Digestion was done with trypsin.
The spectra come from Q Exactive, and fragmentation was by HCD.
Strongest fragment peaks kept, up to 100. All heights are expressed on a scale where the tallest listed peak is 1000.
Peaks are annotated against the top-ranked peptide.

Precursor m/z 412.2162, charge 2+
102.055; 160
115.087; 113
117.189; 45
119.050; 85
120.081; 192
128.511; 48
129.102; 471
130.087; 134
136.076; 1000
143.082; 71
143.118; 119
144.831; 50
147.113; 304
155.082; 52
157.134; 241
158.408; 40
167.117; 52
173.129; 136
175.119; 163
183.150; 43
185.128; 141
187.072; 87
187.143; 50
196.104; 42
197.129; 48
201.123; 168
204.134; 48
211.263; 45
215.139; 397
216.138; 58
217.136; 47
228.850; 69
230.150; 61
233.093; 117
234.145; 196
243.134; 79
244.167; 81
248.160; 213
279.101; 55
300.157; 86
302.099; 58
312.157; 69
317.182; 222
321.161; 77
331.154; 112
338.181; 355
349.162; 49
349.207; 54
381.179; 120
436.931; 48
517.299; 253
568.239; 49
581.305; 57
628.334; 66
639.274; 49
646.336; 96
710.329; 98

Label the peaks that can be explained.
102.055 -> immonium E, 129.102 -> y(1)-18, 130.087 -> y(1)-17, 147.113 -> y(1), 215.139 -> a(2), 216.138 -> y(2)-18, 234.145 -> y(2), 243.134 -> b(2), 312.157 -> b(3)-18, 317.182 -> y(3)-64, 381.179 -> y(3), 517.299 -> y(5)-64, 581.305 -> y(5), 710.329 -> y(6)

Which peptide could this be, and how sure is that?
LESLM[+15.9949]SK
Certainty: firm
Other possibilities: none in contention

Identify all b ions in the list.
b2.

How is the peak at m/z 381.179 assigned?
The peak at m/z 381.179 belongs to y(3), i.e. the last 3 residues (MSK), charge 1+.

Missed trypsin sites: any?
It has none.

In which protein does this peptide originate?
Staphylococcal nuclease domain-containing protein 1 (Tudor-SN, Q9W0S7), residues 727 to 733.